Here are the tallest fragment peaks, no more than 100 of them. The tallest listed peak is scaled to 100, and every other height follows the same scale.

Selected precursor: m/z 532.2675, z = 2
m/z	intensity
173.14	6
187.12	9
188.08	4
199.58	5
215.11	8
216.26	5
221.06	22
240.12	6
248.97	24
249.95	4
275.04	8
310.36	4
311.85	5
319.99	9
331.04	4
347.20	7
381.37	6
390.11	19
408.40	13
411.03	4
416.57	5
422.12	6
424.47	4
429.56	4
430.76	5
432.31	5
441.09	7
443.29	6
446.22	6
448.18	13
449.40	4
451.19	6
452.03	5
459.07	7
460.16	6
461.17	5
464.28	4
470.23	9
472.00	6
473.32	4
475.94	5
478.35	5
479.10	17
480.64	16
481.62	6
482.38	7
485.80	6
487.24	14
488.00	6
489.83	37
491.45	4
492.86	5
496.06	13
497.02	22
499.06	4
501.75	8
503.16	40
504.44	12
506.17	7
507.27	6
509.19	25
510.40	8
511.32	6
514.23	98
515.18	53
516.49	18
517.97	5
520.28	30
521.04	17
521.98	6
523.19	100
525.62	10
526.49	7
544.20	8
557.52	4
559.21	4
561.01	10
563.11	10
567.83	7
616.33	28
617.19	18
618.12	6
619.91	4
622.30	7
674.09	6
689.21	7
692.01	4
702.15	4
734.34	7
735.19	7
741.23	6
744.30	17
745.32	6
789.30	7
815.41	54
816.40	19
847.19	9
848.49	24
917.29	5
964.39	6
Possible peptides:
1. VC[Methylthio]AQLIDGAK (almost certain)
Matched intensity: 33%
From protein: Small ribosomal subunit protein uS10 (rps-20, Q8WQA8)
Location: 34-43
Species: Caenorhabditis elegans
Fragment ions: 221.06 a2, 248.97 b2, 275.04 y3, 319.99 b3, 390.11 y4, 408.40 y8(2+), 448.18 b4, 503.16 y5, 523.19 p-H2O(2+), 544.20 b5-NH3, 616.33 y6, 744.30 y7, 745.32 y7 isotope, 789.30 b7, 815.41 y8, 816.40 y8 isotope, 917.29 b9, 964.39 y9

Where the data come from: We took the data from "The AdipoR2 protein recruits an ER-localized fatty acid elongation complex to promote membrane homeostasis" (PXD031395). The study covers Caenorhabditis elegans and Homo sapiens. Conditions of this sample: material: whole worms; extract: anti-HA immunoprecipitate; method: Orbitrap Fusion, CID ion trap. Digestion protease: trypsin. Ion dissociation was performed by CID. Low-resolution MS/MS; allow 0.5 m/z on fragment masses.